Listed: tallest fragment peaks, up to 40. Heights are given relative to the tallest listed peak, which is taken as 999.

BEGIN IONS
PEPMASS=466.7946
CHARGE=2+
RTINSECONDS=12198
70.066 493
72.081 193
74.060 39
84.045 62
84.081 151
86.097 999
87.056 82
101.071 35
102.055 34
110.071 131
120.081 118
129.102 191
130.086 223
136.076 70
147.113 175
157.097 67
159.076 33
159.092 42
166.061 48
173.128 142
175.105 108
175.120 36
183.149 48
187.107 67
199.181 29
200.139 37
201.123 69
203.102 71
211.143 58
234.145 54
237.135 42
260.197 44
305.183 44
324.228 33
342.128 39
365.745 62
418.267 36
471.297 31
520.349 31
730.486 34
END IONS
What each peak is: 70.07 immonium P; 74.06 a1; 84.08 immonium K-NH3; 86.10 immonium L/I; 120.08 immonium F; 129.10 y1-H2O; 130.09 y1-NH3; 147.11 y1; 175.11 a2; 183.15 int PL-CO; 203.10 b2; 211.14 int PL; 260.20 y2; 324.23 int PLL; 365.75 y6++; 471.30 int PLLF; 520.35 y4; 730.49 y6
Potential peptides:
1. TTPLLFLK | 0.98
Chemical formula: C46H77N9O11 | Calculated monoisotopic mass: 931.5743 Da | Matched intensity: 68% | Backbone bonds with an ion: 4 of 7 | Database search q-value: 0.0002 | Protein: E3 UFM1-protein ligase 1 (UFL1, F7ILA7) | Residues: 290-297 | Stretches of unproven order: P3-L4, L5-F6

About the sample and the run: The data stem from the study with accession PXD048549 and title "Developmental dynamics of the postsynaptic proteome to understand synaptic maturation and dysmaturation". Species listed for the study: Callithrix jacchus and Mus musculus. Protease used: trypsin. Measured on Q Exactive HF-X (HCD).